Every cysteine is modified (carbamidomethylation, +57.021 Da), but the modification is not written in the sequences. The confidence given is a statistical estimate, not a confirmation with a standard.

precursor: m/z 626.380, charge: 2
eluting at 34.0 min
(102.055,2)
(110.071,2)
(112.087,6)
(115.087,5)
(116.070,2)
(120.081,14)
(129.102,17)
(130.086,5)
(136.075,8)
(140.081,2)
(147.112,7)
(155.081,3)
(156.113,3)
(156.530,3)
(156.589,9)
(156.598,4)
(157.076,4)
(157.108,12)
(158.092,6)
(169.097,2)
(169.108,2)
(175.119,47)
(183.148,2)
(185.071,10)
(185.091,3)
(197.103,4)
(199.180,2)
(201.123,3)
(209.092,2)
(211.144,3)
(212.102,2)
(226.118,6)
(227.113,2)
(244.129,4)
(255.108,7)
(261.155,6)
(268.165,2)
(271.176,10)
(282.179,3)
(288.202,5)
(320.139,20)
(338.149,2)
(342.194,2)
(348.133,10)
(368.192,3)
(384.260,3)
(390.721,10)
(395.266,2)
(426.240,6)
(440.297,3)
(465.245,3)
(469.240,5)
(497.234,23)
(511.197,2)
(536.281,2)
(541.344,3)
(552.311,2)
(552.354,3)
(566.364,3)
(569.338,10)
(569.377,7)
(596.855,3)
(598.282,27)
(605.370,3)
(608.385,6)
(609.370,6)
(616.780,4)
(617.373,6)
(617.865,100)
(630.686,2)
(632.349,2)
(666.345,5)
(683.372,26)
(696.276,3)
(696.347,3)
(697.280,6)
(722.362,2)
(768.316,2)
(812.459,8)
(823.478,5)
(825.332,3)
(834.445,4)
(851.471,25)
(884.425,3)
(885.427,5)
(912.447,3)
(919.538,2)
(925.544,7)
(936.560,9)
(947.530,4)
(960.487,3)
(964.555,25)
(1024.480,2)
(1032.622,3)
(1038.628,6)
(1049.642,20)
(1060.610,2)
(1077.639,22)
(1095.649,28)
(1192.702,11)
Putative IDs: {"RGLIENPALLR": "confident, 99%"}
Modifications: none
Molecular formula: C55H98N18O15
Calculated monoisotopic mass: 1250.7459 Da
Intensity explained: 55%
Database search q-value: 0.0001
Protein: NADH dehydrogenase [ubiquinone] 1 beta subcomplex subunit 4 (NDUFB4, O95168)
Protein positions: 57-67
Species: Homo sapiens
Labelled peaks:
102.055	Imm-E
112.087	Imm-R-NH3
157.108	y1-H2O
158.092	y1-NH3
169.097	int. PA
175.119	y1
197.103	b2-NH3
212.102	int. NP
271.176	y2-NH3
282.179	int. PAL
288.202	y2
342.194	b6²⁺
384.260	y3-NH3
390.721	b7²⁺
395.266	int. PALL
426.240	b8²⁺
440.297	b4
541.344	a5
552.311	b5-NH3
552.354	y5-NH3
569.338	b5
569.377	y5
617.373	parent-H2O²⁺
617.865	parent-NH3²⁺
812.459	y7
823.478	a8
834.445	b8-NH3
851.471	b8
925.544	y8
936.560	a9
947.530	b9-NH3
964.555	b9
1038.628	y9
1049.642	a10
1060.610	b10-NH3
1077.639	b10
1095.649	y10

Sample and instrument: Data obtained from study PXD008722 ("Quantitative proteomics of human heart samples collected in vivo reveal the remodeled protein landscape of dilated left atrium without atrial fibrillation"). The sample derives from Homo sapiens. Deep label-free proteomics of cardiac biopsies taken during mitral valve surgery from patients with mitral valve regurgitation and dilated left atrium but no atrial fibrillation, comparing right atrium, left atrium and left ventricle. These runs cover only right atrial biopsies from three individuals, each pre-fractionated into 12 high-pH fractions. Sample details: material: right atrium biopsy; clinical group: mitral valve regurgitation; fraction: 12. The protein sample was treated with trypsin for digestion. The spectra come from Q Exactive, and fragmentation was by HCD.